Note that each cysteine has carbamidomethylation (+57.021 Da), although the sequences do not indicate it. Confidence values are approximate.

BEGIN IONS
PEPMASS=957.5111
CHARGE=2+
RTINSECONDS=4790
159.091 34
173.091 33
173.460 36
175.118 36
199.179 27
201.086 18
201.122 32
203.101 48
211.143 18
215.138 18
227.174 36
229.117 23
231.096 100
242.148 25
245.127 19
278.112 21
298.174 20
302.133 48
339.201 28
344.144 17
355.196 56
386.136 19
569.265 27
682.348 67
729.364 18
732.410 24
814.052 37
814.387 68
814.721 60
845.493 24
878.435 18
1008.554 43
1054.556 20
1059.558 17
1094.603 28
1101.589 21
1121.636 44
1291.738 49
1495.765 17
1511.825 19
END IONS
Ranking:
1. TEATGYGLLYLTNALWK - probable
Modifications: none | Molecular formula: C90H136N20O26 | Monoisotopic mass: 1912.9935 Da | Mass error: +7.4 ppm | Matched intensity: 35% | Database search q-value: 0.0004 | Precursor neutral mass: 1913.008 Da | Residues the ladder does not order: T1-E2, G5-Y6, G7-L8, T12-K17
Matched peaks:
b2: 231.10
y11: 1291.74
b3: 302.13
a2: 203.10
y9: 1121.64
y8: 1008.55
Imm-W: 159.09
y6: 732.41
y7: 845.49
int GYG: 278.11
y13: 1511.83

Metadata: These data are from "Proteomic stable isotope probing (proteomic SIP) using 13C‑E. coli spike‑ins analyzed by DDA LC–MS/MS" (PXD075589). Sample conditions: organism: mouse gut microbiome with Escherichia coli spike-in; material: feces peptides spiked with E. coli peptides; treatment: 13C-labeled E. coli peptide spike-in; dose: 50 atom% 13C. The protein sample was treated with trypsin for digestion. Instrument: Orbitrap Fusion; fragmentation: HCD.